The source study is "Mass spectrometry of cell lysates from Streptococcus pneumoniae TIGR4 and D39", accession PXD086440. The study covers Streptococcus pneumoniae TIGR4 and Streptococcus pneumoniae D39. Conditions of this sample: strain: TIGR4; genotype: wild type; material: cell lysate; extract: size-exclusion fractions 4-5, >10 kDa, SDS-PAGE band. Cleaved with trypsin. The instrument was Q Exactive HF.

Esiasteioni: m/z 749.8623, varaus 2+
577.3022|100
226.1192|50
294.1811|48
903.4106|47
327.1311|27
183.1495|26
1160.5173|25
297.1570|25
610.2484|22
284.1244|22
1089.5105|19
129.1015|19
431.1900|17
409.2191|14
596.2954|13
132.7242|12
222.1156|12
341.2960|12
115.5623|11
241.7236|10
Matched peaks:
129.1015: y1-H2O
183.1495: a2
226.1192: internal-PQ
284.1244: internal-GEP
294.1811: y2
297.1570: internal-PQA
327.1311: internal-PND
431.1900: internal-PADF
577.3022: y5
596.2954: b6
610.2484: internal-PNDPAD
903.4106: y8
1160.5173: y11
Best hit: LPQAGEPNDPADFK
Estimated probability: 90%
Elemental formula: C66H99N17O23
Error: +0.0 ppm
Matched intensity: 83%
Backbone bonds with an ion: 4 of 13
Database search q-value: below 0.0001
Protein: Cmp-binding-factor 1 (cbf1, A0A0H2ZNW3)
Location: 91-104
Order not shown by the fragments: L1-Q3, A4-E6, P7-D9, P10-D12, F13-K14